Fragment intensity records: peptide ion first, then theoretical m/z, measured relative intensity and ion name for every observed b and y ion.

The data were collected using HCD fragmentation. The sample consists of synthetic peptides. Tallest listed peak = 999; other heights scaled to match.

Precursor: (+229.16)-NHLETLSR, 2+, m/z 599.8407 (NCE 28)
175.119 <749> [y1]
262.151 <125> [y2]
344.213 <687> [b1]
362.203 <125> [b4^2]
412.727 <687> [b5^2]
469.269 <125> [b6^2]
476.283 <937> [y4]
481.272 <437> [b2]
512.785 <312> [b7^2]
594.356 <312> [b3]
605.325 <312> [y5]
718.409 <312> [y6]
723.399 <999> [b4]
824.446 <250> [b5]
855.468 <687> [y7]
937.530 <250> [b6]
1024.562 <375> [b7]

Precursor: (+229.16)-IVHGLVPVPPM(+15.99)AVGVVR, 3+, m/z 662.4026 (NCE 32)
175.119 <20> [y1]
290.194 <50> [b3^2]
318.705 <430> [b4^2]
343.254 <10> [b1]
375.247 <470> [b5^2]
422.739 <90> [y8^2]
424.781 <430> [b6^2]
430.277 <10> [y4]
442.323 <40> [b2]
471.266 <999> [y9^2]
473.308 <60> [b7^2]
522.842 <50> [b8^2]
569.326 <20> [y11^2]
579.382 <40> [b3]
600.383 <10> [y6]
636.403 <60> [b4]
749.487 <120> [b5]
844.471 <50> [y8]
848.556 <180> [b6]
941.524 <160> [y9]
1044.677 <60> [b8]
1137.645 <100> [y11]

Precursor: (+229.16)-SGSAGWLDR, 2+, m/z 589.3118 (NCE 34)
175.119 <82> [y1]
290.146 <3> [y2]
317.202 <8> [b1]
374.224 <3> [b2]
403.230 <2> [y3]
461.256 <6> [b3]
532.293 <11> [b4]
589.309 <999> [y4]
646.331 <4> [y5]
717.368 <3> [y6]
775.394 <24> [b6]
804.400 <2> [y7]
861.421 <7> [y8]
888.478 <8> [b7]
1003.505 <34> [b8]